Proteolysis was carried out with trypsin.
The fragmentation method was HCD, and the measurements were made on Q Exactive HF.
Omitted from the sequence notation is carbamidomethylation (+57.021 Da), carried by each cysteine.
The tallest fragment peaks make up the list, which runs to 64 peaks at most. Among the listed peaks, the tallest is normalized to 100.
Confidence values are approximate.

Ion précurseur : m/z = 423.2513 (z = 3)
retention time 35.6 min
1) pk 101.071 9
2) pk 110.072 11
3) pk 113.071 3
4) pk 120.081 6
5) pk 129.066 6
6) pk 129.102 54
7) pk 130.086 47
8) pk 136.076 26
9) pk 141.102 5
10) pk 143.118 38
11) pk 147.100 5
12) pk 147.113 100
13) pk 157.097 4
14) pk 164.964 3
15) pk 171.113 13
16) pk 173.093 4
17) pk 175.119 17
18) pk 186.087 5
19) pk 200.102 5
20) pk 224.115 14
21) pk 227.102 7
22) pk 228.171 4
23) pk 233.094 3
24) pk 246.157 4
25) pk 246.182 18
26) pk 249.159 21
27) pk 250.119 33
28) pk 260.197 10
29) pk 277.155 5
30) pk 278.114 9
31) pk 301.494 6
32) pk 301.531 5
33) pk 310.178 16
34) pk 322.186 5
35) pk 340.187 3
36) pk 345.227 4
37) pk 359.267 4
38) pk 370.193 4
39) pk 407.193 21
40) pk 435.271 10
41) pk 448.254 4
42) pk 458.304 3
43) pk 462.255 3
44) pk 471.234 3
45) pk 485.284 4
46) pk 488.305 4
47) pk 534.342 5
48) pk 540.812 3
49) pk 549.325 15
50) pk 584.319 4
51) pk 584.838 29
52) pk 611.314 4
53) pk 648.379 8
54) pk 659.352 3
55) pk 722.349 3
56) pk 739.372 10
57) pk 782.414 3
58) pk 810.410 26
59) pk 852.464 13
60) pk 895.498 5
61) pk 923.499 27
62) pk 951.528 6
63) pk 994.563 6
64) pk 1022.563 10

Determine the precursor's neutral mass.
1266.732 Da. Working: subtract the proton mass 1.00728 from the m/z, then multiply by 3.

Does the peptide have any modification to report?
No modification to report.

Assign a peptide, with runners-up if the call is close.
VAQDRLPELVK
Match probability: 99%
Next best: none

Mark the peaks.
y1+ = 147.113; y2+ = 246.182; y3+ = 359.267; y4+ = 488.305; y9++ = 549.325; y10++ = 584.838; b2+ = 171.113; b9+ = 1022.563; y1-H2O+ = 129.102; y1-NH3+ = 130.086; y2-H2O+ = 228.171; y9-NH3++ = 540.812; a2+ = 143.118; a9+ = 994.563; internal LPE = 340.187; internal AQDR = 471.234; immonium Q = 101.071

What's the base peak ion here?
Assignment for m/z 147.113: y1+, i.e. the last residue (K), charge 1+.

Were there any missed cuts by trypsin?
The count is 1, after R5.